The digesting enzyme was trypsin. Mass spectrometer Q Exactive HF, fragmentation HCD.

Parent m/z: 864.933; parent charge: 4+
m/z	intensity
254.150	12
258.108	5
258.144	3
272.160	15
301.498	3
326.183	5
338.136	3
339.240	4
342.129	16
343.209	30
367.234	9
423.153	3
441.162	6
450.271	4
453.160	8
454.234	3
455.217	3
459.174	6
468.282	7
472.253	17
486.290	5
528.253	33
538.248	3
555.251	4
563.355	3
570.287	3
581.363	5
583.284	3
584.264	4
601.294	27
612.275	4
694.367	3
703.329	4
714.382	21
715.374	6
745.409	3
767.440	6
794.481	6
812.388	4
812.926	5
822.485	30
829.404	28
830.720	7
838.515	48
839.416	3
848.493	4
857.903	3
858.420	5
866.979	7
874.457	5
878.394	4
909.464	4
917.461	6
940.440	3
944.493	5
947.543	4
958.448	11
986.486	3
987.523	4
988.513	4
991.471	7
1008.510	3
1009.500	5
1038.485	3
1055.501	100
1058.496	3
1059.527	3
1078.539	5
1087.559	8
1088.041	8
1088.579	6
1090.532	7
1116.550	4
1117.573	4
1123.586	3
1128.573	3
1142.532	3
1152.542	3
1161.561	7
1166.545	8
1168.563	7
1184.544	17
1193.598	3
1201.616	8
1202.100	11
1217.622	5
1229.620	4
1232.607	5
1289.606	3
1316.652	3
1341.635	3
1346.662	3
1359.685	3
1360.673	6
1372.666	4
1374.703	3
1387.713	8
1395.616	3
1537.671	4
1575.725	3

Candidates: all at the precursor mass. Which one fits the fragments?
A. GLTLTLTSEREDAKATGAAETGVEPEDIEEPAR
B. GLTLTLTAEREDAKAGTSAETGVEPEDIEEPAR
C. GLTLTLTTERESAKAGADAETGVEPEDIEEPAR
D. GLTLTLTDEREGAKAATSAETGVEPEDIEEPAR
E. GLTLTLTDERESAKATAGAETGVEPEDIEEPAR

Candidate E. Number of matched b and y ions: 17 for A, 14 for B, 14 for C, 16 for D and 19 for E.

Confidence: 99%
Annotation:
mz,ion
254.150,b3-H2O
258.108,int. GAE
258.144,int. TGV
272.160,b3
326.183,y3-NH3
342.129,int. PED
343.209,y3
367.234,b4-H2O
454.234,y4-H2O
455.217,y4-NH3
468.282,b5-H2O
472.253,y4
486.290,b5
528.253,y9++
581.363,b6-H2O
583.284,y5-H2O
584.264,y5-NH3
601.294,y5
694.367,b13++
714.382,y6
812.388,y7-NH3
829.404,y7
940.440,y8-H2O
944.493,b9
958.448,y8
1008.510,b20++
1038.485,y9-NH3
1055.501,y9
1078.539,b22-H2O++
1087.559,b22++
1128.573,b23-NH3++
1166.545,y10-H2O
1184.544,y10
1201.616,b24++
1229.620,b11
1316.652,b12
1387.713,b13